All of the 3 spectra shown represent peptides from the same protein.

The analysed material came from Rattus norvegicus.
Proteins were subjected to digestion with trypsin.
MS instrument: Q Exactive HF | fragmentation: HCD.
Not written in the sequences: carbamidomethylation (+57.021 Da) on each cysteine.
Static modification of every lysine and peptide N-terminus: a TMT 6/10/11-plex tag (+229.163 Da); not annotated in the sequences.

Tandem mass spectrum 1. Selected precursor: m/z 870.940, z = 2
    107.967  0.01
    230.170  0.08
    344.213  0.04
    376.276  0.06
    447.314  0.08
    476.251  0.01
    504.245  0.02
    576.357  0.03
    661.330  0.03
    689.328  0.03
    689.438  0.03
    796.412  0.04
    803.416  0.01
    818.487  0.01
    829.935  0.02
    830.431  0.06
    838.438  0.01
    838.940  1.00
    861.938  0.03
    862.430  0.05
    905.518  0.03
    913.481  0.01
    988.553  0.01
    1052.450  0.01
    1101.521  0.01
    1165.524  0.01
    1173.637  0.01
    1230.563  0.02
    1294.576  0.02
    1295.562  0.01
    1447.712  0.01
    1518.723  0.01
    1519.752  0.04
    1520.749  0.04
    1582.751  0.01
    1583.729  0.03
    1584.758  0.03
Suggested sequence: NCGQM(ox)SEIEAK
Match confidence: almost certain, 99%
Also possible: nothing close
Assigned peaks: y1 at 376.276, y2 at 447.314, y3 at 576.357, y4 at 689.438, y5 at 818.487, y6 at 905.518, b1 at 344.213, b2 at 504.245, b4 at 689.328, b7 at 1052.450, b8 at 1165.524, b9 at 1294.576, y7-CH4SO at 988.553, y9-CH4SO at 1173.637, b8-CH4SO at 1101.521, b9-CH4SO at 1230.563, a2 at 476.251, a4 at 661.330, prec-CH4SO^2 at 838.940, prec-H2O^2 at 861.938, prec-NH3^2 at 862.430, whole tag at 230.170

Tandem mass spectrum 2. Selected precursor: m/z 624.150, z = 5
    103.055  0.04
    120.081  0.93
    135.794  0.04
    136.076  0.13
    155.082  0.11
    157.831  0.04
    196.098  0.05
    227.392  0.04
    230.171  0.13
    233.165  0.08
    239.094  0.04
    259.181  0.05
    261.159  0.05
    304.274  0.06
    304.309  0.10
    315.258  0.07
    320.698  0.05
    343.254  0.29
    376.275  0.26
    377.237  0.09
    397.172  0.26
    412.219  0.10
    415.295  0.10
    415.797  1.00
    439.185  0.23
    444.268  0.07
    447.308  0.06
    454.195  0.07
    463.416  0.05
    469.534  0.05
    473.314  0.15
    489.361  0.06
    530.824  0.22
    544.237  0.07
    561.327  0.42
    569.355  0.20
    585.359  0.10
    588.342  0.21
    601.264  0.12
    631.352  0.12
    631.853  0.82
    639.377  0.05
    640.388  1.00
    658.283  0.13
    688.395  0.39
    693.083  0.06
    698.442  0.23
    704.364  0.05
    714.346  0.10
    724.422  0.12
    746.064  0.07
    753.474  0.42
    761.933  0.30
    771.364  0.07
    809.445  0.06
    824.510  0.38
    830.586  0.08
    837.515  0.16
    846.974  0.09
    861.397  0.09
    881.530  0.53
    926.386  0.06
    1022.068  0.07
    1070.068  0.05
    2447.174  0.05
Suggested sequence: IPEALAGPPSDFGLFLSDDDPKK
Match confidence: almost certain, 99%
Also possible: nothing close
Assigned peaks: y1 at 376.275, y3 at 830.586, y3^2 at 415.797, y4^2 at 473.314, y5^2 at 530.824, y6^2 at 588.342, y7^2 at 631.853, y8^2 at 688.395, y9^2 at 761.933, y11^2 at 846.974, y15^2 at 1070.068, y16^3 at 746.064, b1 at 343.254, b3 at 569.355, b4 at 640.388, b5 at 753.474, b6 at 824.510, b7 at 881.530, a1 at 315.258, int. GP at 155.082, int. LF-CO at 233.165, int. LF at 261.159, int. PPSD at 397.172, int. PPSDF at 544.237, int. PPSDFG at 601.264, imm. F at 120.081, whole tag at 230.171

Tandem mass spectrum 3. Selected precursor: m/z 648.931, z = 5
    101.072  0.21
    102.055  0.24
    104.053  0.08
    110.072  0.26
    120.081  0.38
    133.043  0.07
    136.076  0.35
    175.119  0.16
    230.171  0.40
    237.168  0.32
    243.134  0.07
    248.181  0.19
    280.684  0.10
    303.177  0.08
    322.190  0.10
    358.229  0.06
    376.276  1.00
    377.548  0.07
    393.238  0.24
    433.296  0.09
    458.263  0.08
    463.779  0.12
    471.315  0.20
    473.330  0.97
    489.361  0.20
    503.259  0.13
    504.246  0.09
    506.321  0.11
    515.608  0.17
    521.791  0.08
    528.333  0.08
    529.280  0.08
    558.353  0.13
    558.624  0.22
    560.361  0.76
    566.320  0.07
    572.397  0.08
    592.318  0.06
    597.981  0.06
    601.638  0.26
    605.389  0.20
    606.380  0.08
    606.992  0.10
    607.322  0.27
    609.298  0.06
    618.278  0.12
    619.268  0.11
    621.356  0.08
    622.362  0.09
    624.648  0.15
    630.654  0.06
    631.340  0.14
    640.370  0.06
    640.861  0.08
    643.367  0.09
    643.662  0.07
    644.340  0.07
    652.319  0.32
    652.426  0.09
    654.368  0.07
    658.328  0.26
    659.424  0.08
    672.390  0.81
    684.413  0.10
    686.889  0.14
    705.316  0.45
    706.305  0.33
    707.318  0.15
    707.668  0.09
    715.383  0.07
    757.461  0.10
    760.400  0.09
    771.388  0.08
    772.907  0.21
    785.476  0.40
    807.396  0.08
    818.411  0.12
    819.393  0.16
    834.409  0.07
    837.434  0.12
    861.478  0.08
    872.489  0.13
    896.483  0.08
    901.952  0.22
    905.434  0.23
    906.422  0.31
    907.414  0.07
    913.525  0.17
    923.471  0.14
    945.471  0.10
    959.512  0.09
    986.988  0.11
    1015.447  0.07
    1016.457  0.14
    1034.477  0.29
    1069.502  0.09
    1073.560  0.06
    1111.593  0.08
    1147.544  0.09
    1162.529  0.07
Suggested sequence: SKDHFGLEGDEESTM(ox)LEDSVSPK
Match confidence: almost certain, 99%
Also possible: nothing close
Assigned peaks: y1 at 376.276, y2 at 473.330, y2^2 at 237.168, y3 at 560.361, y3^2 at 280.684, y4 at 659.424, y6 at 861.478, y14^2 at 906.422, b4^2 at 463.779, b6^3 at 377.548, b7^2 at 622.362, b8^2 at 686.889, b8^3 at 458.263, b9^2 at 715.383, b10^2 at 772.907, b10^3 at 515.608, b11^2 at 837.434, b11^3 at 558.624, b12^2 at 901.952, b12^3 at 601.638, b13^2 at 945.471, b13^3 at 630.654, b15^2 at 1069.502, b14-H2O^2 at 986.988, imm. E at 102.055, imm. M at 104.053, imm. H at 110.072, imm. F at 120.081, whole tag at 230.171

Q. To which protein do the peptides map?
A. Talin 1 (Tln1, G3V852).